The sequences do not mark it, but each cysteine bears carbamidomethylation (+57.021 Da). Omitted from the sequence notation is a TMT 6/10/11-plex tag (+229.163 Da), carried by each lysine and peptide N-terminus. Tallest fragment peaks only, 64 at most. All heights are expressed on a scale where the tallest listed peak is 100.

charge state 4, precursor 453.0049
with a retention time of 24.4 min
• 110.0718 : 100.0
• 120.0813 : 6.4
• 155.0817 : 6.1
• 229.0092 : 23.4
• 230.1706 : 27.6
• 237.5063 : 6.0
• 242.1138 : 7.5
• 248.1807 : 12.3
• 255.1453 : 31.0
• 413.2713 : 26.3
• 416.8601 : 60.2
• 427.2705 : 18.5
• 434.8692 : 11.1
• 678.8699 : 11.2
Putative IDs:
- EKHPGSFDVVHV [medium]
Neutral mass: 1807.990 Da
Ions assigned:
m/z 110.0718: imm(H)
m/z 255.1453: y2
m/z 230.1706: tag ion
m/z 427.2705: b3^2
m/z 678.8699: b8^2
m/z 242.1138: int. PGS
m/z 120.0813: imm(F)
m/z 155.0817: int. PG

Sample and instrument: The sample was prepared from Danio rerio. Digestion: trypsin. Data acquired on Q Exactive.